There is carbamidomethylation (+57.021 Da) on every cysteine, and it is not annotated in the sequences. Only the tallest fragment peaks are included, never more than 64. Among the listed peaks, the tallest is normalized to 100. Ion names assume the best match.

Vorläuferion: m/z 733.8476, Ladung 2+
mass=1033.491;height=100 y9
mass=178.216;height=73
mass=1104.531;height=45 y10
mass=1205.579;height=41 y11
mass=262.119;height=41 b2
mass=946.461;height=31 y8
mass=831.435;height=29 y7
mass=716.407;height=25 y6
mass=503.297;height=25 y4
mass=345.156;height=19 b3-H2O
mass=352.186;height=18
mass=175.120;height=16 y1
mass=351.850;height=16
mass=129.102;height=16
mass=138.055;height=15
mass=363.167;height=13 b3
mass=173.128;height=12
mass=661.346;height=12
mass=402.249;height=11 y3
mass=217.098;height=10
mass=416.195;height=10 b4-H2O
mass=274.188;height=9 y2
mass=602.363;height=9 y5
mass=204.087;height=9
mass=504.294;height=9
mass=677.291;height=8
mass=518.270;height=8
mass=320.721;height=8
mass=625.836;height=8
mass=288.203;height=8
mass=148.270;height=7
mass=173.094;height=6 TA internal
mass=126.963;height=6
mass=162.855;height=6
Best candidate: FNTASDDNVTQVR (firm)
Mods: none
Chemical formula: C60H95N19O24
Explained intensity: 63%
Bond coverage: 11 of 12
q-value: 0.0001
Measured neutral mass: 1465.681 Da
Stretches of unproven order: F1-N2

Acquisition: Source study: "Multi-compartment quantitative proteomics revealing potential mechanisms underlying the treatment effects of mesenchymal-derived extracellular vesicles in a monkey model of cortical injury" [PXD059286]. The sample originates from Macaca mulatta. High Select depletion of abundant plasma proteins, detergent-cocktail extraction, precipitation and on-pellet trypsin digestion (SEPOD); nano-LC on 65 cm CSH C18 column, 180 min gradient, Orbitrap Fusion Lumos DDA, 240k MS1, HCD MS2 in Orbitrap. Proteolytic enzyme: trypsin. Acquisition details: instrument Orbitrap Fusion Lumos, fragmentation HCD.